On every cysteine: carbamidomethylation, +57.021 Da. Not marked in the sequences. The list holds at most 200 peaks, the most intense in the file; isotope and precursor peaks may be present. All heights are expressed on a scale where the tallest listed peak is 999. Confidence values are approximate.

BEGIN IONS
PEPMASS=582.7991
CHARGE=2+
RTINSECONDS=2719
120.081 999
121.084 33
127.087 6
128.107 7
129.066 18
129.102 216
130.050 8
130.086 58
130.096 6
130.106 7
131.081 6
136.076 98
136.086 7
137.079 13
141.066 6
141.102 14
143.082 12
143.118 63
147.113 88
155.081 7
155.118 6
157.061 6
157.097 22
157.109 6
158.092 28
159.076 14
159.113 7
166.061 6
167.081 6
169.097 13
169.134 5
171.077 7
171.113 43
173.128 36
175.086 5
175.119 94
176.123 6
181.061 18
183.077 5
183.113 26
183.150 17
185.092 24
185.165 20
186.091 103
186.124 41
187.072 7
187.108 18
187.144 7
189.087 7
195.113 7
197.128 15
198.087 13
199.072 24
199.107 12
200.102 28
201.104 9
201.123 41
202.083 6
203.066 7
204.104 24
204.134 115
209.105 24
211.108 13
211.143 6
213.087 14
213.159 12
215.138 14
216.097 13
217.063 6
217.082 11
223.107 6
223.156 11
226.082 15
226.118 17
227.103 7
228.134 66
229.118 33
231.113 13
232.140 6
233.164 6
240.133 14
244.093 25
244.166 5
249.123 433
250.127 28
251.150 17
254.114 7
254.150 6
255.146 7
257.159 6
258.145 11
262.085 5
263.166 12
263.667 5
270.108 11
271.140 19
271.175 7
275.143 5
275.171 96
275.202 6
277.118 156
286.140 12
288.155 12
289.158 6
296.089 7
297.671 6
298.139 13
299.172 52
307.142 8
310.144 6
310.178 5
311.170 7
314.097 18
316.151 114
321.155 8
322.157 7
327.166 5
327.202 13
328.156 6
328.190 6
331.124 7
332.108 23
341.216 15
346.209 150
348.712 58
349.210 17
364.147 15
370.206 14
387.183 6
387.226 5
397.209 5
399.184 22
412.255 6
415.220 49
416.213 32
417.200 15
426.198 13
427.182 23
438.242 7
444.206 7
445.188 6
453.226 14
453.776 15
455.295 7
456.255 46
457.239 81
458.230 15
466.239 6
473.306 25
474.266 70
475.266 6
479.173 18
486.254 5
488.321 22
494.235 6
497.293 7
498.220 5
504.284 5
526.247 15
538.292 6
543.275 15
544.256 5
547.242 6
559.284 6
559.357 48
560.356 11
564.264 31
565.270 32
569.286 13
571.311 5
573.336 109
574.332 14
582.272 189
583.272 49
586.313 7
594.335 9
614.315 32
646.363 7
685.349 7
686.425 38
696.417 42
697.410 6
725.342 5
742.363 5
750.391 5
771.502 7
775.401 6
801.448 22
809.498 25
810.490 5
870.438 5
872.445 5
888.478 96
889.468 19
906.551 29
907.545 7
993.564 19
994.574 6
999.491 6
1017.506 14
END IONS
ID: FESDIVQAAGK
Assignment confidence: 99%
Formula: C51H81N13O18; Calculated monoisotopic mass: 1163.5823 Da; Intensity explained: 60%; Bond coverage: 9 of 10; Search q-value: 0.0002; From protein: TPR domain protein (TDE_1687, Q73M24); Position in protein: 197-207; Protein's organism: Treponema denticola; Measured neutral mass: 1163.584 Da
Ion assignments: imm. F (120.08) | imm. F M+1 (121.08) | int(AG) (129.07) | y1-H2O+ (129.10) | y1-NH3+ (130.09) | int(AA) (143.08) | y1+ (147.11) | int(IV-CO) (185.17) | y2-H2O+ (186.12) | y2-NH3+ (187.11) | int(ES-CO) (189.09) | int(ES-H2O) (199.07) | int(QA) (200.10) | int(QA) M+1 (201.10) | int(DI-CO) (201.12) | int(SD) (203.07) | y2+ (204.13) | int(IV) (213.16) | int(ES) (217.08) | int(VQ) (228.13) | int(DI) (229.12) | a2+ (249.12) | a2+ M+1 (250.13) | y3-H2O+ (257.16) | y3-NH3+ (258.15) | int(QAA) (271.14) | y3+ (275.17) | b2+ (277.12) | int(SDI-H2O) (298.14) | int(VQA) (299.17) | int(ESD-H2O) (314.10) | int(SDI) (316.15) | int(DIV) (328.19) | int(ESD) (332.11) | int(IVQ) (341.22) | y4+ (346.21) | b3+ (364.15) | int(VQAA) (370.21) | int(IVQA) (412.26) | int(SDIV) (415.22) | y5-NH3+ (457.24) | y5+ (474.27) | y5+ M+1 (475.27) | b4+ (479.17) | y6+ (573.34) | y7+ (686.43) | y8+ (801.45) | y9+ (888.48)

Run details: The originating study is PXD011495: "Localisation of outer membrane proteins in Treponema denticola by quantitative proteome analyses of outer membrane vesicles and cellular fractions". Taxonomy: Treponema denticola ATCC 35405. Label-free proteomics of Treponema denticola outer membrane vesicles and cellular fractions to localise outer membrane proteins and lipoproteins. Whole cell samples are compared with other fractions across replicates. Recorded for this sample: strain: ATCC 35405. Proteolysis: trypsin. Measurements were performed with Q Exactive as the instrument.